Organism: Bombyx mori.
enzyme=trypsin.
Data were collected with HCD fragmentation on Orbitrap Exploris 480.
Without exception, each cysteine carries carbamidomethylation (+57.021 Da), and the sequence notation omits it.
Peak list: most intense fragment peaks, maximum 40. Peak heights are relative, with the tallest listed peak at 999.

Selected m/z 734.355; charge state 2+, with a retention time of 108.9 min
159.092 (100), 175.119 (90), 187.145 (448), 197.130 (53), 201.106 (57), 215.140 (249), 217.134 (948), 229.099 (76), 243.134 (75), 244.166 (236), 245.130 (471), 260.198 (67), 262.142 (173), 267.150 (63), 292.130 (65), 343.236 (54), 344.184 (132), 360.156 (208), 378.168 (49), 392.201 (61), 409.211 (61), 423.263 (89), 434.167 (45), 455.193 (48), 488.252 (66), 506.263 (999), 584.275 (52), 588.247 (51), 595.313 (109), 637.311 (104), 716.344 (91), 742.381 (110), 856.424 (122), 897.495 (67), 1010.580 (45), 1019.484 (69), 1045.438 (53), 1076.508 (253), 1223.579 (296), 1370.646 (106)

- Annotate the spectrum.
  260.198 (y2); 423.263 (y3); 595.313 (y5); 742.381 (y6); 856.424 (y7); 1019.484 (y8); 1076.508 (y9); 1223.579 (y10); 1370.646 (y11); 245.130 (b2); 392.201 (b3); 1045.438 (b9); 217.134 (a2); 434.167 (internal-NFGD)

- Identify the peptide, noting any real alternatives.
  1) PFFGYNFGDYLK: 0.99

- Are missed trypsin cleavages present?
  Zero.